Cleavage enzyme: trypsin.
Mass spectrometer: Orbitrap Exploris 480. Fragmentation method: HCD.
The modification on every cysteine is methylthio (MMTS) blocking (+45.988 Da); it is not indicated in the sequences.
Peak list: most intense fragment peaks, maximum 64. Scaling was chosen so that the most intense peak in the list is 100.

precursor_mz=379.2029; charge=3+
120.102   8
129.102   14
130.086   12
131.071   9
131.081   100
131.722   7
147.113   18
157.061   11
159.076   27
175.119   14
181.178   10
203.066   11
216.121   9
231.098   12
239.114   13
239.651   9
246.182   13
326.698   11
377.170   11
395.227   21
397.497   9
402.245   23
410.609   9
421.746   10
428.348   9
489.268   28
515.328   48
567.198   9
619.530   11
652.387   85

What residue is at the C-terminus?
Arginine, symbol R.

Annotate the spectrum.
a_2 = 131.081, b_2 = 159.076, y_1 = 175.119, int(TH) = 239.114, y_5²⁺ = 326.698, y_6²⁺ = 395.227, y_3 = 402.245, y_8²⁺ = 489.268, y_4 = 515.328, y_5 = 652.387

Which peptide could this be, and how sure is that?
SASTHHIQVR
Match probability: 99%

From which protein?
Pyruvate kinase (Mp_7g00420, A0AAF6BUR1), residues 581 to 590.

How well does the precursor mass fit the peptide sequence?
We calculate m/z 379.2037, so the error is -2.2 ppm.

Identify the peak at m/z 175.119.
The peak at m/z 175.119 comes from y_1, that is, the last residue (R), charge 1+.